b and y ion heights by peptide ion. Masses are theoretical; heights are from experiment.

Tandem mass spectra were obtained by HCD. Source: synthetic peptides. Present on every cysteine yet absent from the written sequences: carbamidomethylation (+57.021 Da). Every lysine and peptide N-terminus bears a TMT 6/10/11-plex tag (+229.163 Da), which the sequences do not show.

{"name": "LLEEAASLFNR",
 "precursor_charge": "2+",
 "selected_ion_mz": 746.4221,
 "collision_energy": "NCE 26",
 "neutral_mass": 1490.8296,
 "data": {"175.119": [42, "y1"], "289.162": [8, "y2"], "343.254": [100, "b1"], "436.230": [9, "y3"], "456.338": [49, "b2"], "549.314": [9, "y4"], "585.381": [55, "b3"], "636.346": [20, "y5"], "707.383": [18, "y6"], "714.424": [55, "b4"], "778.421": [56, "y7"], "785.461": [25, "b5"], "856.498": [30, "b6"], "907.463": [52, "y8"], "943.530": [29, "b7"], "1036.506": [46, "y9"], "1056.614": [18, "b8"], "1149.590": [76, "y10"], "1203.682": [22, "b9"], "1317.725": [19, "b10"]}}

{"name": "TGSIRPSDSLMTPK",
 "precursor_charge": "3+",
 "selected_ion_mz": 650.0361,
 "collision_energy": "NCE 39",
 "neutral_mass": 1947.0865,
 "data": {"237.168": [12, "y2++"], "331.218": [6, "b1"], "372.732": [27, "b5++"], "376.276": [24, "y1"], "388.239": [3, "b2"], "473.328": [100, "y2"], "475.271": [15, "b3"], "522.288": [97, "b8++"], "565.804": [12, "b9++"], "574.376": [21, "y3"], "588.355": [12, "b4"], "622.346": [12, "b10++"], "687.866": [12, "b11++"], "705.417": [18, "y4"], "738.390": [15, "b12++"], "744.457": [3, "b5"], "809.445": [6, "y13++"], "818.501": [3, "y5"], "905.533": [21, "y6"], "1043.568": [6, "b8"], "1204.645": [6, "y9"]}}

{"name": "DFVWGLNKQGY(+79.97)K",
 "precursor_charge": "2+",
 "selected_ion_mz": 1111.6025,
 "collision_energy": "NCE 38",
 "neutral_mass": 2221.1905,
 "data": {"345.197": [82, "b1"], "376.276": [32, "y1"], "492.266": [100, "b2"], "591.334": [90, "b3"], "619.305": [7, "y2"], "638.347": [5, "y6++"], "676.327": [31, "y3"], "709.913": [5, "b8++"], "723.400": [12, "y8++"], "773.943": [5, "b9++"], "777.413": [33, "b4"], "802.453": [6, "b10++"], "816.439": [24, "y9++"], "834.435": [33, "b5"], "865.973": [3, "y10++"], "939.508": [16, "y11++"], "947.519": [15, "b6"], "1061.562": [12, "b7"], "1161.643": [10, "y5"], "1275.686": [6, "y6"], "1418.820": [4, "b8"], "1445.792": [7, "y8"]}}

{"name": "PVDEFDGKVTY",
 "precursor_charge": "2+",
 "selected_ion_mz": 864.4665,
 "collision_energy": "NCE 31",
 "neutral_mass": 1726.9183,
 "data": {"426.291": [18, "b2"], "541.318": [76, "b3"], "670.361": [20, "b4"], "673.871": [57, "b8++"], "723.406": [52, "b9++"], "739.455": [3, "y4"], "773.930": [47, "b10++"], "796.477": [98, "y5"], "817.429": [9, "b5"], "911.504": [11, "y6"], "932.456": [100, "b6"], "989.478": [6, "b7"], "1058.572": [20, "y7"], "1187.615": [56, "y8"], "1302.641": [26, "y9"], "1401.710": [10, "y10"]}}

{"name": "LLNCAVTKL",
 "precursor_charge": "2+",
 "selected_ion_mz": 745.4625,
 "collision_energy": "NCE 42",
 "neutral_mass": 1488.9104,
 "data": {"343.254": [100, "b1"], "456.338": [40, "b2"], "489.360": [28, "y2"], "570.381": [27, "b3"], "590.407": [43, "y3"], "679.915": [5, "b8++"], "689.476": [17, "y4"], "730.412": [26, "b4"], "760.513": [12, "y5"], "801.449": [33, "b5"], "900.517": [19, "b6"], "920.544": [9, "y6"], "1001.565": [8, "b7"], "1034.587": [13, "y7"], "1147.671": [10, "y8"]}}

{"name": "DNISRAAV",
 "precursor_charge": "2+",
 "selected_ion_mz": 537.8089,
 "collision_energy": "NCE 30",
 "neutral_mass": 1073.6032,
 "data": {"118.086": [18, "y1"], "189.123": [24, "y2"], "260.160": [4, "y3"], "345.197": [66, "b1"], "408.232": [100, "b5++"], "416.262": [5, "y4"], "443.751": [34, "b6++"], "459.240": [17, "b2"], "479.269": [80, "b7++"], "503.294": [13, "y5"], "572.324": [46, "b3"], "616.378": [8, "y6"], "659.356": [14, "b4"], "730.421": [51, "y7"]}}

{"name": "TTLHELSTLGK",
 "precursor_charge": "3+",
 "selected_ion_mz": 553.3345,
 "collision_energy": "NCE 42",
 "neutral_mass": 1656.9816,
 "data": {"331.218": [6, "b1"], "341.708": [88, "b4++"], "376.276": [14, "y1"], "406.229": [68, "b5++"], "432.266": [37, "b2"], "433.297": [59, "y2"], "462.771": [7, "b6++"], "506.287": [2, "b7++"], "545.350": [100, "b3"], "647.429": [10, "y4"], "682.409": [8, "b4"], "734.461": [14, "y5"], "811.451": [3, "b5"], "847.545": [4, "y6"], "976.588": [1, "y7"]}}

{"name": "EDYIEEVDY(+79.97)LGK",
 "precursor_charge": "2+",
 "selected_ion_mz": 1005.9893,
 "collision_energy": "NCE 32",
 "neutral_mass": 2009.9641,
 "data": {"359.213": [28, "b1"], "376.276": [48, "y1"], "433.297": [47, "y2"], "474.240": [100, "b2"], "546.381": [16, "y3"], "637.303": [33, "b3"], "750.387": [32, "b4"], "789.411": [47, "y4"], "879.430": [33, "b5"], "904.438": [22, "y5"], "1003.506": [21, "y6"], "1008.472": [35, "b6"], "1107.541": [24, "b7"], "1132.549": [13, "y7"], "1222.568": [30, "b8"], "1261.591": [18, "y8"], "1374.676": [14, "y9"], "1465.597": [11, "b9"], "1537.739": [21, "y10"], "1578.681": [9, "b10"], "1652.766": [11, "y11"]}}